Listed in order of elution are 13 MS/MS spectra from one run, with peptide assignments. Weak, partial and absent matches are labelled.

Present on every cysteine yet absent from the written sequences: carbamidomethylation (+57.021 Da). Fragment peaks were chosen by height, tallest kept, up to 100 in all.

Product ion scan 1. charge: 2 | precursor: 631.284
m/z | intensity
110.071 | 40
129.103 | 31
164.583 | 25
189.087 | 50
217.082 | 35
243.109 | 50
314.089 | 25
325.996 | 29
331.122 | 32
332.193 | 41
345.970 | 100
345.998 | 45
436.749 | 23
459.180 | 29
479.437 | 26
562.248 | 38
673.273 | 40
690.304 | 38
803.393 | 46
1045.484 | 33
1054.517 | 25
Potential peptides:
#1 SENQIQDN(+0.98)GQK | 0.98
Chemical formula: C49H80N16O23 | Species: Glycine max
Marked peaks:
129.103 → y1-H2O
189.087 → a2
217.082 → b2
243.109 → internal-NQ
331.122 → b3
332.193 → y3
459.180 → b4
562.248 → y5
673.273 → y6-NH3
690.304 → y6
803.393 → y7
1045.484 → y9

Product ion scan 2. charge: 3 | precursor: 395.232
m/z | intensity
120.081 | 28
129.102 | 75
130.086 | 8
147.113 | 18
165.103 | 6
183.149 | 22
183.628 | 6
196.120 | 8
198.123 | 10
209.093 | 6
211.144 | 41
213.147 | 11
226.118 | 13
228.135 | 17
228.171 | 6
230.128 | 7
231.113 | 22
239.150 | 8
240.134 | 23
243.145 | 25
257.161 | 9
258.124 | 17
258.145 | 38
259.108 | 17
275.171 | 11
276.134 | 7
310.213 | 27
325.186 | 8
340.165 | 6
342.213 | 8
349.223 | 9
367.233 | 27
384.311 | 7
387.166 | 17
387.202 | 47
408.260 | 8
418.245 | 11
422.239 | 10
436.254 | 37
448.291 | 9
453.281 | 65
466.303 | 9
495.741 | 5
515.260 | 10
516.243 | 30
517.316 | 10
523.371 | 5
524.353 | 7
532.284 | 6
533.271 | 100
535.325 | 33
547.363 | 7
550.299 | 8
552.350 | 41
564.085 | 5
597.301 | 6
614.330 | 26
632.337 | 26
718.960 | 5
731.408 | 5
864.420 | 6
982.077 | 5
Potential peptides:
#1 NKPLVVE(-18.01)FQK | 0.90
Chemical formula: C56H90N14O14 | Species: Glycine max
Marked peaks:
120.081 → imm F
129.102 → y1-H2O
130.086 → y1-NH3
147.113 → y1
183.149 → internal-PL-CO
211.144 → internal-PL
226.118 → b2-NH3
231.113 → internal-E(-18.01)F-CO
243.145 → b2
257.161 → y2-H2O
258.145 → y2-NH3
259.108 → internal-E(-18.01)F
275.171 → y2
276.134 → internal-FQ
310.213 → internal-PLV
387.166 → internal-E(-18.01)FQ
422.239 → y3
436.254 → b4-NH3
453.281 → b4
515.260 → y4-H2O
516.243 → y4-NH3
524.353 → a5
533.271 → y4
535.325 → y9++
552.350 → b5
614.330 → y5-H2O
632.337 → y5
731.408 → y6

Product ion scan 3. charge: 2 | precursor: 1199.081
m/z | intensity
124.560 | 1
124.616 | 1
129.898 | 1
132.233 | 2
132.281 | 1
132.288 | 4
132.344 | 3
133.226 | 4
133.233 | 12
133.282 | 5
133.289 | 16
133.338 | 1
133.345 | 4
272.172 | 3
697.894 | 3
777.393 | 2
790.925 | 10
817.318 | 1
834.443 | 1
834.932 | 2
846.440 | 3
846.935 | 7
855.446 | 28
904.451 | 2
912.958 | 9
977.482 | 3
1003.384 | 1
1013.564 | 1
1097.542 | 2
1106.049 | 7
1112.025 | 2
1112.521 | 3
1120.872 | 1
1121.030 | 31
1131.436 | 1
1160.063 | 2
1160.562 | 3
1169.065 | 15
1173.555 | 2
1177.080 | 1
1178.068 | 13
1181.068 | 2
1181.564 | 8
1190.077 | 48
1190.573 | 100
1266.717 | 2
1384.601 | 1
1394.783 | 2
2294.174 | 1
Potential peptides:
#1 GEKEEDEGEQPRPFPFPRPR | 0.99
Chemical formula: C105H157N31O34
Marked peaks:
272.172 → y2
697.894 → y11++
790.925 → y13++
817.318 → b7
846.440 → y14-H2O++
846.935 → y14-NH3++
855.446 → y14++
904.451 → y15-NH3++
912.958 → y15++
977.482 → y16++
1003.384 → b9
1013.564 → y8
1097.542 → y18-NH3++
1106.049 → y18++
1112.025 → b19++
1112.521 → b19++ M+1
1131.436 → b10
1190.077 → prec-H2O++
1190.573 → prec-NH3++
1266.717 → y10
1384.601 → b12
1394.783 → y11

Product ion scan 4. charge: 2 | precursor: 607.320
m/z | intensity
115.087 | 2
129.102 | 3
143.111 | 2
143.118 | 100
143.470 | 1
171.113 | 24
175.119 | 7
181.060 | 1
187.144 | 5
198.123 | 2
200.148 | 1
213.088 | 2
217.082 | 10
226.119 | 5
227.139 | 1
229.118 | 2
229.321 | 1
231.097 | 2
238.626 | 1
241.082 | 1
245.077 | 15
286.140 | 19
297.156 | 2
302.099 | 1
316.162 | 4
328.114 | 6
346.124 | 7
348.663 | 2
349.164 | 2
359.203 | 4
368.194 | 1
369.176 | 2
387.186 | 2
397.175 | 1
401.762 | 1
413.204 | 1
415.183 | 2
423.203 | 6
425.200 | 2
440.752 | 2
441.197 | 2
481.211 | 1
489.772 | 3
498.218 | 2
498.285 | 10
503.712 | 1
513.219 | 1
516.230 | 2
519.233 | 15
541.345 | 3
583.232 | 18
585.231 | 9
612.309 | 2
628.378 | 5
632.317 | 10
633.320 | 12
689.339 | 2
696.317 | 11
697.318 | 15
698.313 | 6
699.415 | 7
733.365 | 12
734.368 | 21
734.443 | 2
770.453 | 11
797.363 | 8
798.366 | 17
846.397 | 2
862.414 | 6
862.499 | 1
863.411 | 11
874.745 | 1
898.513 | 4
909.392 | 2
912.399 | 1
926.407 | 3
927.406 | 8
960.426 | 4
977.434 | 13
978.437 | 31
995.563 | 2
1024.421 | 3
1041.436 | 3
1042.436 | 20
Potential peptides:
#1 MSPQAASPGLVR | 0.90
Chemical formula: C51H88N16O16S | Species: Glycine max
Marked peaks:
175.119 → y1
440.752 → y9-H2O++
489.772 → y10-NH3++
498.285 → y10++
541.345 → y5
628.378 → y6
699.415 → y7
770.453 → y8
898.513 → y9
995.563 → y10

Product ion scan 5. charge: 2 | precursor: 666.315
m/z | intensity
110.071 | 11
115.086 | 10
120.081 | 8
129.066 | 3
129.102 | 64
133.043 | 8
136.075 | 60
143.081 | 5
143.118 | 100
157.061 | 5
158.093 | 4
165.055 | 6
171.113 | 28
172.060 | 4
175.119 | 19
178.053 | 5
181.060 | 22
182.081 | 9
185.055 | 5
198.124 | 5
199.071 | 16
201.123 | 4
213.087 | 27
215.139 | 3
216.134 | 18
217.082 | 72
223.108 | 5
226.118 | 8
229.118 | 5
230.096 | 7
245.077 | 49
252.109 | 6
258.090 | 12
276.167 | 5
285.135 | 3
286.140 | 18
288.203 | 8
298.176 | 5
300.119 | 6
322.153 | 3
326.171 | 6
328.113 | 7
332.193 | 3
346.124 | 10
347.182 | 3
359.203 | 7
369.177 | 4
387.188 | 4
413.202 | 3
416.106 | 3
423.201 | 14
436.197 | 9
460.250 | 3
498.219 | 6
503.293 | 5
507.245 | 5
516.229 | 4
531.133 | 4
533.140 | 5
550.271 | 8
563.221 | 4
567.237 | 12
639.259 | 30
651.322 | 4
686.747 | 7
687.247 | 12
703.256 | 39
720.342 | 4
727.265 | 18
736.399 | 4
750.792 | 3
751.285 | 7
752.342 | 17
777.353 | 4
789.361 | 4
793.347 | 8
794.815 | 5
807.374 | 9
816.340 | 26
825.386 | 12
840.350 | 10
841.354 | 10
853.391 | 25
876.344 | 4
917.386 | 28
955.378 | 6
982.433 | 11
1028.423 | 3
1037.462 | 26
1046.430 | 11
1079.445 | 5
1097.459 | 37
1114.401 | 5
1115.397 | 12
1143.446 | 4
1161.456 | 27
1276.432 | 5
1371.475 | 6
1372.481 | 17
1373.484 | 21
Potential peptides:
#1 HNIGQTSSPDIY | 0.75
Marked peaks:
110.071 → imm H
136.075 → imm Y
182.081 → y1
252.109 → b2
347.182 → b3-H2O
413.202 → b8++
507.245 → y4
550.271 → b5
651.322 → b6
720.342 → b7-H2O
807.374 → b8-H2O
825.386 → b8
1037.462 → b10

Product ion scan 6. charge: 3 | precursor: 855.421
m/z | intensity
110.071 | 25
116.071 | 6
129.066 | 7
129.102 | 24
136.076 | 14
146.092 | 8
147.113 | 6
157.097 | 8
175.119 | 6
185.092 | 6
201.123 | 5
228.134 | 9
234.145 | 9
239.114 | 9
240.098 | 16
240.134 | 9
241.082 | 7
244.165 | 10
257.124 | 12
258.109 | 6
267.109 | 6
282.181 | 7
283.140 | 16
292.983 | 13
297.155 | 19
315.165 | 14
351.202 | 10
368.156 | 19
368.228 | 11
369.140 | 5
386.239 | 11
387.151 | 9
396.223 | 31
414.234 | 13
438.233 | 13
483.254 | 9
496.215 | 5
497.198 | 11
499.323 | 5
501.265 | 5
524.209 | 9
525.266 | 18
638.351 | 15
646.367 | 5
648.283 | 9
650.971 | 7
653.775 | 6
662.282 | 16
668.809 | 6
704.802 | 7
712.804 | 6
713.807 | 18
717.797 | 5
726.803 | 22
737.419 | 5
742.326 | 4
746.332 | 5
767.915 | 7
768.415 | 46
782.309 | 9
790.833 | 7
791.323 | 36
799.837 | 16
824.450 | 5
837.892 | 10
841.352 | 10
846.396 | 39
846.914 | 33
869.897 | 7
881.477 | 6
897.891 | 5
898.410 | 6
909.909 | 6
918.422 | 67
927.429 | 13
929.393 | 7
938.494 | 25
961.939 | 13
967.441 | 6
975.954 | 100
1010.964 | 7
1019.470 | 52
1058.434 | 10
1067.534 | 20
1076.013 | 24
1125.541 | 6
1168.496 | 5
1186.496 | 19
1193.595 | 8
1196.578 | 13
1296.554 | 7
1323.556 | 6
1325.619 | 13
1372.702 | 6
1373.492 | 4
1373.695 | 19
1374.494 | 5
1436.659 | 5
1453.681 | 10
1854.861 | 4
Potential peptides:
#1 GGLSVISPPTEEQQQRPEEEEKP | 0.90
Chemical formula: C108H174N30O42 | Species: Glycine max
Marked peaks:
116.071 → y1
228.134 → b3
244.165 → y2
297.155 → b4-H2O
315.165 → b4
369.140 → internal-EEQ-H2O
386.239 → a5
387.151 → internal-EEQ
396.223 → b5-H2O
414.234 → b5
742.326 → y6-H2O
869.897 → y14-H2O++
918.422 → y15-H2O++
927.429 → y15++
967.441 → y16-NH3++
975.954 → y16++
1010.964 → y17-NH3++
1019.470 → y17++
1076.013 → y18++
1125.541 → y19++

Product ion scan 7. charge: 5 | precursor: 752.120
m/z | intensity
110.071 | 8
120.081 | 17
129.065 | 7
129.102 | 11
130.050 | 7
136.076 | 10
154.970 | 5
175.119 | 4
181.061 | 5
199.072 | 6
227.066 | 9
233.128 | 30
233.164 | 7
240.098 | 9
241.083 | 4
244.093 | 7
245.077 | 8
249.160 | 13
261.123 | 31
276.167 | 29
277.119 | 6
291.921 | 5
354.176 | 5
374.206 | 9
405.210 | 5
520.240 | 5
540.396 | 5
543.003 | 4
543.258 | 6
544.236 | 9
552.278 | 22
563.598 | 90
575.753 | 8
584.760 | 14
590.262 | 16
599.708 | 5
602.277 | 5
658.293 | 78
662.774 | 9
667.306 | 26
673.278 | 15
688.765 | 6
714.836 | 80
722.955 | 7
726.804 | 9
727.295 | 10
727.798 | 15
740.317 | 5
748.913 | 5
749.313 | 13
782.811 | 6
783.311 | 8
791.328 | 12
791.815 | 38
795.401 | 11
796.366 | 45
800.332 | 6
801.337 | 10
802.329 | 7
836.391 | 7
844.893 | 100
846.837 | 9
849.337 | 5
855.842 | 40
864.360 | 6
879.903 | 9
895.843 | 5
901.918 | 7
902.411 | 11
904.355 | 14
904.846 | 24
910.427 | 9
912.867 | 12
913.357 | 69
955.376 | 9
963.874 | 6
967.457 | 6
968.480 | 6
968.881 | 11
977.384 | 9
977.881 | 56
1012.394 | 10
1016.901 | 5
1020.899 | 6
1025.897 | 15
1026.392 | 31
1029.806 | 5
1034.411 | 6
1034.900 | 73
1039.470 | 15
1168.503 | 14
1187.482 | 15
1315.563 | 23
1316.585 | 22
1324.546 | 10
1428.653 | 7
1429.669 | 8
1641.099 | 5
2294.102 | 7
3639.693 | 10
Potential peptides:
#1 EREEEQQEQ(+0.98)HEEQDENPYIFEEDKDFETR | 0.50
#2 EREEEQQ(+0.98)EQHEEQDENPYIFEEDKDFETR | 0.35
#3 EREEEQ(+0.98)QEQHEEQDENPYIFEEDKDFETR | 0.10
Marked peaks, taking the likeliest candidate:
110.071 → imm H
120.081 → imm F
136.076 → imm Y
175.119 → y1
227.066 → internal-DE-H2O
233.128 → internal-PY-CO
244.093 → internal-QD
245.077 → internal-DE
261.123 → internal-PY
276.167 → y2
277.119 → internal-FE
374.206 → internal-PYI
405.210 → y3
520.240 → y8++
544.236 → b4
552.278 → y4
563.598 → y13+++
575.753 → y9-H2O++
584.760 → y9++
658.293 → y10++
662.774 → b10++
667.306 → y5
673.278 → b5
714.836 → y11++
727.295 → b11++
727.798 → b11++ M+1
782.811 → b12-H2O++
783.311 → b12-H2O++ M+1
791.815 → b12++
795.401 → y6
796.366 → y12++
801.337 → b6
844.893 → y13++
846.837 → b13-H2O++
855.842 → b13++
901.918 → y14++
904.355 → b14-H2O++
904.846 → b14-NH3++
910.427 → y7
913.357 → b14++
968.881 → b15-H2O++
977.881 → b15++
1025.897 → b16-H2O++
1026.392 → b16-NH3++
1034.900 → b16++
1039.470 → y8
1168.503 → y9
1187.482 → b9
1324.546 → b10
1428.653 → y11

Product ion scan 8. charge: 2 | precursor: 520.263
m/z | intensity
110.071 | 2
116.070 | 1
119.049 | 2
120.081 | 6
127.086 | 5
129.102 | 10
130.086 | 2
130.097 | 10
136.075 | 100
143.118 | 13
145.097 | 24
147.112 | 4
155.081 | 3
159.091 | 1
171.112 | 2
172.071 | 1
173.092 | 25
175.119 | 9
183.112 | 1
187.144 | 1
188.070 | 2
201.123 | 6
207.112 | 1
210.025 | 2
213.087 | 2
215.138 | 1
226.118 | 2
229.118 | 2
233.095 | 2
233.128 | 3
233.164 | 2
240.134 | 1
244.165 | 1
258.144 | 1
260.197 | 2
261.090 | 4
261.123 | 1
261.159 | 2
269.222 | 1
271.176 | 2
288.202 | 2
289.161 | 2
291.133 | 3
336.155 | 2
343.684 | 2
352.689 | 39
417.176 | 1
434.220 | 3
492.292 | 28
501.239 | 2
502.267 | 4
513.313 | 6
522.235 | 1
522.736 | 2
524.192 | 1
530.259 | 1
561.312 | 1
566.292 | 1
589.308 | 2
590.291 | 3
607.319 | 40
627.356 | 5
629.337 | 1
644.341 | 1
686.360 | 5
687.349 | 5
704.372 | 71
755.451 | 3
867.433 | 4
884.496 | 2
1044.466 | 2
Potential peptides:
#1 TAYPN(+0.98)GFIR | 0.99
Chemical formula: C48H70N12O14
Marked peaks:
120.081 → imm F
136.075 → imm Y
145.097 → a2
155.081 → b2-H2O
173.092 → b2
175.119 → y1
213.087 → internal-PN(+0.98)
233.128 → internal-YP-CO
233.164 → internal-FI-CO
261.123 → internal-YP
261.159 → internal-FI
271.176 → y2-NH3
288.202 → y2
336.155 → b3
352.689 → y6++
417.176 → internal-PN(+0.98)GF
434.220 → y7++
492.292 → y4
530.259 → internal-PN(+0.98)GFI
590.291 → y5-NH3
607.319 → y5
687.349 → y6-NH3
704.372 → y6
867.433 → y7

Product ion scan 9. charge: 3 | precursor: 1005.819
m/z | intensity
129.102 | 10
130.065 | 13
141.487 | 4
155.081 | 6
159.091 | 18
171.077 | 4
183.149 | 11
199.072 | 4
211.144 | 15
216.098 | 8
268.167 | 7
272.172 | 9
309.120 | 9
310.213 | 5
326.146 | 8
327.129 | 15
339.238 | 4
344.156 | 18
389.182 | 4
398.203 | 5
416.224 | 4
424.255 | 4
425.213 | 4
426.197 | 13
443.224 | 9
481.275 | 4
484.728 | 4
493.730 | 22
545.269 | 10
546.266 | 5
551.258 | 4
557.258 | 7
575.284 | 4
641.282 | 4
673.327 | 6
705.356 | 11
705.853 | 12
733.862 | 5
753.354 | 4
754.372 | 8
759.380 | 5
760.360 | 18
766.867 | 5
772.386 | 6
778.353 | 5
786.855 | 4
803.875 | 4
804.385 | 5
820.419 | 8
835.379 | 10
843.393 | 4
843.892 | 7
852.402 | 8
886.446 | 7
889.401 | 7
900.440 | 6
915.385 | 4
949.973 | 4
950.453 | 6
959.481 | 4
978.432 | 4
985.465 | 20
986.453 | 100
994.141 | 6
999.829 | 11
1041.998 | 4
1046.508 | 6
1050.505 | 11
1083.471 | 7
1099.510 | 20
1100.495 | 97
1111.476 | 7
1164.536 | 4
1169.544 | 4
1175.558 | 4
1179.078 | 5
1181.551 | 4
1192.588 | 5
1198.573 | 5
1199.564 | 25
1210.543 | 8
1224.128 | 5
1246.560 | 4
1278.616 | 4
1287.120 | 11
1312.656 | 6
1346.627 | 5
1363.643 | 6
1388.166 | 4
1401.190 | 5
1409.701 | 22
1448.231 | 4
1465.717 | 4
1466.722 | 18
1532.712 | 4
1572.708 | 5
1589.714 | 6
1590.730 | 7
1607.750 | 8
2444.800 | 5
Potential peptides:
#1 QSQVSELKYEGNWGPLVNPESQQ(+0.98)GSPR | 0.95
Chemical formula: C130H199N37O46 | Species: Glycine max
Marked peaks:
155.081 → internal-GP
159.091 → imm W
183.149 → internal-PL-CO
199.072 → b2-NH3
211.144 → internal-PL
216.098 → b2
268.167 → internal-GPL
272.172 → y2
310.213 → internal-PLV
326.146 → b3-H2O
327.129 → b3-NH3
344.156 → b3
416.224 → y4
424.255 → internal-PLVN
425.213 → b4-H2O
426.197 → b4-NH3
443.224 → b4
484.728 → y9-H2O++
493.730 → y9++
545.269 → y5
641.282 → b6-H2O
673.327 → y6
705.356 → y13++
705.853 → y13++ M+1
733.862 → y14++
754.372 → b7-H2O
760.360 → y7
772.386 → b7
803.875 → b14++
843.393 → b15-H2O++
843.892 → b15-NH3++
852.402 → b15++
889.401 → y8
900.440 → b16-NH3++
949.973 → b17-NH3++
986.453 → y9
999.829 → prec-H2O+++
1046.508 → b9-NH3
1083.471 → y10-NH3
1100.495 → y10
1175.558 → b10-NH3
1179.078 → y21++
1181.551 → y11-H2O
1192.588 → b10
1199.564 → y11
1278.616 → y23-NH3++
1287.120 → y23++
1312.656 → y12
1346.627 → b12-NH3
1363.643 → b12
1409.701 → y13
1466.722 → y14
1532.712 → b13-NH3
1589.714 → b14-NH3
1590.730 → b14-NH3 M+1

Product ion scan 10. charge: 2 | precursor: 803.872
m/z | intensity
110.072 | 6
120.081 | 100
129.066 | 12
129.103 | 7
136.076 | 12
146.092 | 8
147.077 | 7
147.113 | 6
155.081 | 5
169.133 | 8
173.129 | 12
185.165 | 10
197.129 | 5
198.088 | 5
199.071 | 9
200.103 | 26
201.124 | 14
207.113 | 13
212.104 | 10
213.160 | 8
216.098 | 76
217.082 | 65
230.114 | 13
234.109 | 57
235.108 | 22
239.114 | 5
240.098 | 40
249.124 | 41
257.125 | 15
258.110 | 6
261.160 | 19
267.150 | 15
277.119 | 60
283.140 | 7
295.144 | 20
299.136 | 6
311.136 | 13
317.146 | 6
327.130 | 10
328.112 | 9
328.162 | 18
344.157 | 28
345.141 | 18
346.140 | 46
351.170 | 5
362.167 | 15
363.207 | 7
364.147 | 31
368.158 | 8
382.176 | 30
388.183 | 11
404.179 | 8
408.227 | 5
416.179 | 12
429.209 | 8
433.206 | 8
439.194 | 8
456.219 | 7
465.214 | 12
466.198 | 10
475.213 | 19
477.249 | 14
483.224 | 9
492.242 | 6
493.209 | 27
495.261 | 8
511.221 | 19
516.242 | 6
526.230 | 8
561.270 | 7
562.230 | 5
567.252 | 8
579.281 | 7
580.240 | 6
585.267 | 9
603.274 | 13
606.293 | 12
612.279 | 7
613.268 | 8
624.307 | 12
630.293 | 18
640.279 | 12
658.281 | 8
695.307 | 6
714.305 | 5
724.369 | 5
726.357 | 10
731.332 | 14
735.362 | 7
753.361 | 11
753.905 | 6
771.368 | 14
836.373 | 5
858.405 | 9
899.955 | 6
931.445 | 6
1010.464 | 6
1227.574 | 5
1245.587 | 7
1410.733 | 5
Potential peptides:
#1 FESFFLSSTQAQQS | 0.99
Chemical formula: C72H103N17O25
Marked peaks:
120.081 → imm F
173.129 → internal-LS-CO
200.103 → internal-QA
201.124 → internal-LS
207.113 → internal-SF-CO
212.104 → internal-TQ-H2O
216.098 → y2-H2O
217.082 → y2-NH3
230.114 → internal-TQ
234.109 → y2
235.108 → internal-SF
249.124 → a2
257.125 → internal-QQ
261.160 → internal-FL
267.150 → internal-FF-CO
277.119 → b2
295.144 → internal-FF
299.136 → internal-STQ-H2O
317.146 → internal-STQ
328.162 → internal-QAQ
344.157 → y3-H2O
345.141 → y3-NH3
346.140 → b3-H2O
362.167 → y3
364.147 → b3
382.176 → internal-SFF
388.183 → internal-STQA
404.179 → internal-SSTQ
408.227 → internal-FFL
416.179 → y4-NH3
429.209 → internal-TQAQ
433.206 → y4
456.219 → internal-QAQQ
483.224 → a4
493.209 → b4-H2O
495.261 → internal-SFFL
511.221 → b4
561.270 → y5
630.293 → a5
640.279 → b5-H2O
658.281 → b5
731.332 → y7-H2O
753.361 → b6-H2O
771.368 → b6
836.373 → y8
858.405 → b7
931.445 → y9-H2O
1227.574 → b11-H2O
1245.587 → b11

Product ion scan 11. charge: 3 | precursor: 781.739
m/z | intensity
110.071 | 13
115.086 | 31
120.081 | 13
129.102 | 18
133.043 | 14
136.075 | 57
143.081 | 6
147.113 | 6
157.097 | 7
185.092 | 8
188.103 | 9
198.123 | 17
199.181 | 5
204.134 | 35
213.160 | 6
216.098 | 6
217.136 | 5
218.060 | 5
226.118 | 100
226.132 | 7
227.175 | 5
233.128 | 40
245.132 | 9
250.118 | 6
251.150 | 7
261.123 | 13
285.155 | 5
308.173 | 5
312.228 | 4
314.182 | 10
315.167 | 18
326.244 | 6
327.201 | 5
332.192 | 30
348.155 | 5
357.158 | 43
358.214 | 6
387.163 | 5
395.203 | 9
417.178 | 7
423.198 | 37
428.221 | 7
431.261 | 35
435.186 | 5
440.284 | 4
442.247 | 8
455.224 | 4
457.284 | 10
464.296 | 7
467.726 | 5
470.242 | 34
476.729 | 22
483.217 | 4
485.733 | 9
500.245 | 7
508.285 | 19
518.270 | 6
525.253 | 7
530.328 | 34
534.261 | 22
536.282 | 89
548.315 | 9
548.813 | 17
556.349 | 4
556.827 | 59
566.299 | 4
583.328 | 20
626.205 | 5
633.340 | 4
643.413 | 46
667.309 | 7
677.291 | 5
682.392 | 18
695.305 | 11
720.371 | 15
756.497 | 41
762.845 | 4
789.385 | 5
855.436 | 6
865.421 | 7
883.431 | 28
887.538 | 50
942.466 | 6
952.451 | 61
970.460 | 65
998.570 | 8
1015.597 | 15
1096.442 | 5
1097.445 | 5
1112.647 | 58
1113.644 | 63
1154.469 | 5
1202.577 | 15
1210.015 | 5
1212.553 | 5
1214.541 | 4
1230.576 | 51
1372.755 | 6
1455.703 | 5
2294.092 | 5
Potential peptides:
#1 N(+0.98)GLHLPSYSPYPQMIIVVQGK with an M+1 precursor | 0.90
Chemical formula: C108H168N26O30S | Species: Glycine max
Marked peaks:
110.071 → imm H
129.102 → y1-H2O
136.075 → imm Y
147.113 → y1
157.097 → internal-PS-CO
185.092 → internal-PS
198.123 → internal-PQ-CO
199.181 → internal-II-CO
204.134 → y2
213.160 → internal-IV
217.136 → internal-MI-CO
226.118 → internal-PQ
227.175 → internal-II
233.128 → internal-PY-CO
245.132 → internal-MI
251.150 → internal-LH
261.123 → internal-PY
285.155 → internal-VQG
308.173 → internal-GLH
312.228 → internal-IVV
314.182 → y3-H2O
315.167 → y3-NH3
326.244 → internal-IIV
327.201 → internal-VVQ
332.192 → y3
348.155 → internal-PSY
357.158 → internal-PQM
358.214 → internal-MII
395.203 → a4
423.198 → b4
431.261 → y4
435.186 → internal-PSYS
440.284 → internal-IVVQ
457.284 → internal-MIIV
470.242 → internal-PQMI
476.729 → b9-H2O++
485.733 → b9++
508.285 → a5
518.270 → b5-H2O
525.253 → b10-H2O++
530.328 → y5
534.261 → b10++
536.282 → b5
548.315 → y10-NH3++
548.813 → y10-NH3++ M+1
556.827 → y10++
583.328 → internal-PQMII
633.340 → b6
643.413 → y6
682.392 → internal-PQMIIV
695.305 → internal-PSYSPY
720.371 → b7
756.497 → y7
855.436 → a8
865.421 → b8-H2O
883.431 → b8
887.538 → y8
942.466 → a9
952.451 → b9-H2O
970.460 → b9
998.570 → y9-NH3
1015.597 → y9
1112.647 → y10
1113.644 → y10 M+1
1202.577 → a11
1230.576 → b11
1372.755 → y12

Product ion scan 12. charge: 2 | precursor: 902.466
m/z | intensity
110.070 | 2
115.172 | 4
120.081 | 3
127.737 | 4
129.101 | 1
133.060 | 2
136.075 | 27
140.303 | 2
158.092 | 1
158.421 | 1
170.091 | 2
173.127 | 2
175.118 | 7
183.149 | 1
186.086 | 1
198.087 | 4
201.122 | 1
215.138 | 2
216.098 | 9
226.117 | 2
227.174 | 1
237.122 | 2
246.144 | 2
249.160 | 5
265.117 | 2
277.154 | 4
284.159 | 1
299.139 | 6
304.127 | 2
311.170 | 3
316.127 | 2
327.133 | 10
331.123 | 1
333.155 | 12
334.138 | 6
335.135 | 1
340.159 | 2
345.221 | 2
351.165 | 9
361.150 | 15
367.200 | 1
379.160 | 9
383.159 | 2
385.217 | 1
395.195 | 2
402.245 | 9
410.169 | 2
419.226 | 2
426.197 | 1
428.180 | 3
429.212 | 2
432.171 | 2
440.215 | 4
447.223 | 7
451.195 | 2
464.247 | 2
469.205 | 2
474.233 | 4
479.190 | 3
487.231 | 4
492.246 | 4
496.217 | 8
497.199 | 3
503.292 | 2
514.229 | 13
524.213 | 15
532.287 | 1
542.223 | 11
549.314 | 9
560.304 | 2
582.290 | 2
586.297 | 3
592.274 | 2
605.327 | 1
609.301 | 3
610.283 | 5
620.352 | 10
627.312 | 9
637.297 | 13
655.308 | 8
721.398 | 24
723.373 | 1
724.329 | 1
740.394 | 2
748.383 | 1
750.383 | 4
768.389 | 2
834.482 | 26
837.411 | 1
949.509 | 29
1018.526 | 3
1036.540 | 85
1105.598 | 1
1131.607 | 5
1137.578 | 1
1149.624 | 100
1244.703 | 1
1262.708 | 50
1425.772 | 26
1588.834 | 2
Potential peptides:
#1 GGTYYILSDITAFGGIR | 0.99
Chemical formula: C83H126N20O25
Marked peaks:
120.081 → imm F
136.075 → imm Y
158.092 → y1-NH3
173.127 → internal-LS-CO
175.118 → y1
198.087 → b3-H2O
201.122 → internal-LS
215.138 → internal-IT
216.098 → b3
227.174 → internal-IL
237.122 → internal-TY-CO
249.160 → internal-YI-CO
265.117 → internal-TY
277.154 → internal-YI
299.139 → internal-YY-CO
327.133 → internal-YY
333.155 → internal-AFGG
345.221 → y3
351.165 → a4
361.150 → b4-H2O
379.160 → b4
385.217 → y4-NH3
402.245 → y4
410.169 → internal-TYY-H2O
428.180 → internal-TYY
440.215 → internal-YYI
514.229 → a5
524.213 → b5-H2O
532.287 → y5-NH3
542.223 → b5
549.314 → y5
620.352 → y6
627.312 → a6
637.297 → b6-H2O
655.308 → b6
721.398 → y7
740.394 → a7
750.383 → b7-H2O
768.389 → b7
834.482 → y8
837.411 → b8-H2O
949.509 → y9
1018.526 → y10-H2O
1036.540 → y10
1131.607 → y11-H2O
1149.624 → y11
1244.703 → y12-H2O
1262.708 → y12
1425.772 → y13
1588.834 → y14

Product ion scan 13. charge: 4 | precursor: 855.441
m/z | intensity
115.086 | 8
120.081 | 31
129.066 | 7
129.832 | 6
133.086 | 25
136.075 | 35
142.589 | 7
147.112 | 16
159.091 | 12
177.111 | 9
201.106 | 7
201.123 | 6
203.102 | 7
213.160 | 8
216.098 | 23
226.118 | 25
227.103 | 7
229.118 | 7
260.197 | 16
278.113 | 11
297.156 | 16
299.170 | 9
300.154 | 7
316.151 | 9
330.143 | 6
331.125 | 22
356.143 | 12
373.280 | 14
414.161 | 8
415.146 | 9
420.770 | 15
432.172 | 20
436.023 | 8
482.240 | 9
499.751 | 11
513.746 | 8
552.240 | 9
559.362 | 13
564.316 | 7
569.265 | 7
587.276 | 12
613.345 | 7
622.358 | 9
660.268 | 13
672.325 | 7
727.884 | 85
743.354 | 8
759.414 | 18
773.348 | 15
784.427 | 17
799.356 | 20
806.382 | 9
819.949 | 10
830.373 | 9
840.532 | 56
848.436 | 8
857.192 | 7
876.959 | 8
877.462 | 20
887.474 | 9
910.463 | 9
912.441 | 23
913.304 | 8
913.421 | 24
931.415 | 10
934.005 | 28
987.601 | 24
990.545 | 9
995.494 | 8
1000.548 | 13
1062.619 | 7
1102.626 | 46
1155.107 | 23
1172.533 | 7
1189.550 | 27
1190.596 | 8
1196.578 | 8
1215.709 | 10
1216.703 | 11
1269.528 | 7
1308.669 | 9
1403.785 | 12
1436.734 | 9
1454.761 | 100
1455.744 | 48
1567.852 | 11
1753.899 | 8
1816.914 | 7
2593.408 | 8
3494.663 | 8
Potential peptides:
#1 IGQNSSPDIYNPQAGSITTATSLDFPALWLLK | 0.90
Chemical formula: C155H240N38O49 | Species: Glycine max
Marked peaks:
120.081 → imm F
136.075 → imm Y
147.112 → y1
159.091 → imm W
216.098 → internal-AGS
260.197 → y2
297.156 → internal-PQA
299.170 → b3
316.151 → internal-SLD
330.143 → internal-QNS
373.280 → y3
420.770 → y7++
559.362 → y4
569.265 → b6-H2O
587.276 → b6
799.356 → b8
840.532 → y7
912.441 → b9
987.601 → y8
1102.626 → y9
1189.550 → b11
1215.709 → y10
1216.703 → y10 M+1
1403.785 → y12

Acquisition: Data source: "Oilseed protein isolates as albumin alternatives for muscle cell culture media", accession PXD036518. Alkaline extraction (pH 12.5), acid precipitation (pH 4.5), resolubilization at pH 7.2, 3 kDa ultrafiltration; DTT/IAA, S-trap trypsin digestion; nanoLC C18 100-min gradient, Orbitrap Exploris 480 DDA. Proteins were subjected to digestion with trypsin. Recorded with HCD fragmentation (instrument: Orbitrap Exploris 480).